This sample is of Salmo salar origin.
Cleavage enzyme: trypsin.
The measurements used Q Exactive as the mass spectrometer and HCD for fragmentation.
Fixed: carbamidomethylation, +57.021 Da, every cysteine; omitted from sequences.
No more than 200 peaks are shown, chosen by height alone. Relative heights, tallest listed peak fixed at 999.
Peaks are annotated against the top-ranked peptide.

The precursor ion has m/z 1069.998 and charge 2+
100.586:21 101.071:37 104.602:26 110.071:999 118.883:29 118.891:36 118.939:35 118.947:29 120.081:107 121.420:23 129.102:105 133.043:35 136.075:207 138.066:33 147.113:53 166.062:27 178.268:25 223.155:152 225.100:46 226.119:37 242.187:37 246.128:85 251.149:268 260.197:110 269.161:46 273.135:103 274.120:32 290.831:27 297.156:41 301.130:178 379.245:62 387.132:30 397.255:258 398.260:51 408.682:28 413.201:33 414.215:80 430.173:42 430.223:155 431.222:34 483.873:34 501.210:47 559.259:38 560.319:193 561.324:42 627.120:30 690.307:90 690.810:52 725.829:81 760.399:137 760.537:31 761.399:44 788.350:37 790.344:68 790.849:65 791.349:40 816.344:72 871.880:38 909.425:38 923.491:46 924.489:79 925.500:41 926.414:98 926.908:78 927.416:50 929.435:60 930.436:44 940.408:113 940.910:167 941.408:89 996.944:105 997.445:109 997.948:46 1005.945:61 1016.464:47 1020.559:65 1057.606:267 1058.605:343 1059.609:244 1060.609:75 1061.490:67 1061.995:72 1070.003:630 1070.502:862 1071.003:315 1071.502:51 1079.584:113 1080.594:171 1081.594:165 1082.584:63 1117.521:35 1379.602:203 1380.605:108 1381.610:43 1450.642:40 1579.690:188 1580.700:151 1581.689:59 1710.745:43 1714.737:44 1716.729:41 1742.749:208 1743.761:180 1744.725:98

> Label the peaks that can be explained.
y1 +K: 147.113
y2 +L: 260.197
y3 +H: 397.255
y4 +Y: 560.319
y6 +AE: 760.399
b2 +CL: 274.120
b3 +R: 430.223
b6 +PCE: 816.344
b7 +I: 929.435
b8 +S: 1016.464
b9 +T: 1117.521
b9++: 559.259
b11 +FD: 1379.602
b11++: 690.307
b12 +A: 1450.642
b12++: 725.829
b13 +E: 1579.690
b13++: 790.344
b14 +Y: 1742.749
b14++: 871.880
b15++ +H: 940.408
b16++ +L: 996.944
y1-H2O: 129.102
y2-H2O: 242.187
y3-H2O: 379.245
b3-NH3: 413.201
a1: 133.043
a2: 246.128
a6: 788.350
prec-NH3++: 1061.490
prec++: 1070.003
int HL-CO: 223.155
int HL: 251.149
int YH-CO: 273.135
int YH: 301.130
int PCE: 387.132
int YHL: 414.215
int EYH: 430.173
int AEYH: 501.210
H immonium: 110.071
F immonium: 120.081
Y immonium: 136.075
y3 iso1: 398.260
b3 iso1: 431.222
y4 iso1: 561.324
b11++ iso1: 690.810
y6 iso1: 761.399
b13++ iso1: 790.849
b13++ iso2: 791.349
b7 iso1: 930.436
b15++ iso1: 940.910
b15++ iso2: 941.408
b16++ iso1: 997.445
b16++ iso2: 997.948
prec-NH3++ iso1: 1061.995
prec++ iso1: 1070.502
prec++ iso2: 1071.003
prec++ iso3: 1071.502
b11 iso1: 1380.605
b11 iso2: 1381.610
b13 iso1: 1580.700
b14 iso1: 1743.761

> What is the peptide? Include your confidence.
{"CLRPCEISTFDAEYHLK": "very high"}

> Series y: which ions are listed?
y1, y2, y3, y4 and y6.

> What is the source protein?
Complement factor H (LOC106595673, A0ABM3CBC1), residues 751 to 767 (other genes whose proteins hold it: 1).

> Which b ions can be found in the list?
b2, b3, b6, b7, b8, b9, b11, b12, b13, b14, b15 and b16.

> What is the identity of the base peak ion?
Peak at m/z 110.071, assigned H immonium: the immonium ion of histidine.